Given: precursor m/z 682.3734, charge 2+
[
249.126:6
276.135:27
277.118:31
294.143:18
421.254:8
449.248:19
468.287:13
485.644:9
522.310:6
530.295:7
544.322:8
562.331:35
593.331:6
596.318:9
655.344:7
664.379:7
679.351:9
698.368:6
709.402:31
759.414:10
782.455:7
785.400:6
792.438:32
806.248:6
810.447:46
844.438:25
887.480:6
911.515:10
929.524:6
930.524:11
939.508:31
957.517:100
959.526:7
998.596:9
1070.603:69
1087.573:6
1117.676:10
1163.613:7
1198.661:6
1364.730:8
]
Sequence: IPTHLFTFIQF [secure, 99%]
Mods: none; Monoisotopic mass: 1362.7336 Da; Precursor mass error: -1.0 ppm; Backbone bonds with an ion: 7 of 10; Precursor neutral mass: 1362.732 Da; Peptide ends: one end was not made by the enzyme
Peak labels: 276.135 [y2-H2O], 277.118 [y2-NH3], 294.143 [y2], 421.254 [a4], 449.248 [b4], 544.322 [b5-H2O], 562.331 [b5], 596.318 [int. PTHLF], 655.344 [y5], 709.402 [b6], 782.455 [a7], 792.438 [b7-H2O], 810.447 [b7], 929.524 [a8], 939.508 [b8-H2O], 957.517 [b8], 1070.603 [b9], 1198.661 [b10]

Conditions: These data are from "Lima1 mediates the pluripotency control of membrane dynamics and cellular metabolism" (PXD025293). organism=Mus musculus. The sample: treatment: proximity-dependent biotinylation of Lima1 interactors; extract: anti-biotin antibody enrichment of biotinylated peptides. The digest was prepared with trypsin. The mass spectrometer used for acquisition was timsTOF Pro. Processing: isotope clusters collapsed and converted to charge 1; other peaks left as measured.